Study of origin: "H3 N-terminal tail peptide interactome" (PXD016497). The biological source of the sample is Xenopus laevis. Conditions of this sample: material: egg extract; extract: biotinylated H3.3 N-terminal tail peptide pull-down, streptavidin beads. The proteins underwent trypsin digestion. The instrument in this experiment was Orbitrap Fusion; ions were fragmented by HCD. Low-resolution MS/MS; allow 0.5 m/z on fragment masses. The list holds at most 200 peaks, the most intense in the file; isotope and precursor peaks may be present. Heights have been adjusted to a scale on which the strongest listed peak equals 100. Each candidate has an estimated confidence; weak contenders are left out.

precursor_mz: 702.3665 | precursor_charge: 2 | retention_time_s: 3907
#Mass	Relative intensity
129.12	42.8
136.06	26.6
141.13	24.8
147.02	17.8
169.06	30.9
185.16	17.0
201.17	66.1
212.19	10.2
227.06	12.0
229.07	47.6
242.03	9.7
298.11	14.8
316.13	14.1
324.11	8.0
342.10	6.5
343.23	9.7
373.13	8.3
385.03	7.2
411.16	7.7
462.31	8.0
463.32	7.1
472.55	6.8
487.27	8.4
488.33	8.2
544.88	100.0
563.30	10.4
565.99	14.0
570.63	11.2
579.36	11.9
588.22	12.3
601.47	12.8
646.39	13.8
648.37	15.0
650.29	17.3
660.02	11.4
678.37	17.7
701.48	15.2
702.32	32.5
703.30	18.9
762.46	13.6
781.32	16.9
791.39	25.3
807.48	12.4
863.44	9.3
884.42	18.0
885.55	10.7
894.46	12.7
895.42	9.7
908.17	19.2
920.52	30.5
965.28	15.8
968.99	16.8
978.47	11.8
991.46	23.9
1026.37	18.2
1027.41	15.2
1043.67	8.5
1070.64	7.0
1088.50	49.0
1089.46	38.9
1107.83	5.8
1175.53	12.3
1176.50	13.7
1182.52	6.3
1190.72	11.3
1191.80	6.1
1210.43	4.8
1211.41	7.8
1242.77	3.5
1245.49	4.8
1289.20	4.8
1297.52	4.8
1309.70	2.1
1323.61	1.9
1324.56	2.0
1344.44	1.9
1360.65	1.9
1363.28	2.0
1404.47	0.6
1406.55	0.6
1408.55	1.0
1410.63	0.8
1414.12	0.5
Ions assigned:
147.02: y(1) +K
462.31: y(4) +TLT
563.30: y(5) +T
678.37: y(6) +D
791.39: y(7) +L
920.52: y(8) +E
991.46: y(9) +A
1088.50: y(10) +P
544.88: y(10)^2
1175.53: y(11) +S
588.22: y(11)^2
229.07: b(2) +DL
316.13: b(3) +S
129.12: y(1)-18
343.23: y(3)-18
1070.64: y(10)-18
298.11: b(3)-18
201.17: a(2)
385.03: a(4)
1089.46: y(10) iso1
Top candidate: DLSPAELDTTLTK (high, 99%)
Modified residues: none | Molecular formula: C60H102N14O24 | Precursor error: -0.5 ppm | Backbone bonds with an ion: 9 of 12 | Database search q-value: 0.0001